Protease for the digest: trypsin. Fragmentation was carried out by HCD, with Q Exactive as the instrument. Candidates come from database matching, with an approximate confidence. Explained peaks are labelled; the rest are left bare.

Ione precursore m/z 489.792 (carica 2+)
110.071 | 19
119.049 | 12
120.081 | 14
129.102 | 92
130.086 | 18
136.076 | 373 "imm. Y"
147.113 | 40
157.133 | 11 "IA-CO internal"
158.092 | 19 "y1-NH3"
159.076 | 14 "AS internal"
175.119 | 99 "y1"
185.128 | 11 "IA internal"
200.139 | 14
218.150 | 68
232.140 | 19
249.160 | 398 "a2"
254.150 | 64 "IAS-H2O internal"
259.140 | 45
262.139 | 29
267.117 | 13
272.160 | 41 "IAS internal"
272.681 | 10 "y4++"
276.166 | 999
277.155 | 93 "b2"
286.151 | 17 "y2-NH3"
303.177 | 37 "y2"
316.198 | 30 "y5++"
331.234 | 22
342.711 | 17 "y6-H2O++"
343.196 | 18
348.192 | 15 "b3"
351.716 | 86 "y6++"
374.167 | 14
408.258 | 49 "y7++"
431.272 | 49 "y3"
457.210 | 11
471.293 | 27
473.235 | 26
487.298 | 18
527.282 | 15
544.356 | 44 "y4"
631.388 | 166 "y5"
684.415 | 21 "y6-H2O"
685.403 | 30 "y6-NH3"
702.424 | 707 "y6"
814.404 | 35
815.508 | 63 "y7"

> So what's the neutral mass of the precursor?
977.569 Da, from (m/z − 1.00728) × 2.

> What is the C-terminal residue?
Arginine (R).

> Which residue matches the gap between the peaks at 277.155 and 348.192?
That is a gap of 71.037, so it matches alanine (A) (residue mass 71.037).

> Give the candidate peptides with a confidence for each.
YIASLKQR
Certainty: secure

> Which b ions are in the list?
b2 and b3.

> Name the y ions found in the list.
y1, y2, y3, y4, y5, y6 and y7.

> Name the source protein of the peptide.
Proteasome subunit alpha type-7 (PSMA7, O14818), residues 110 to 117.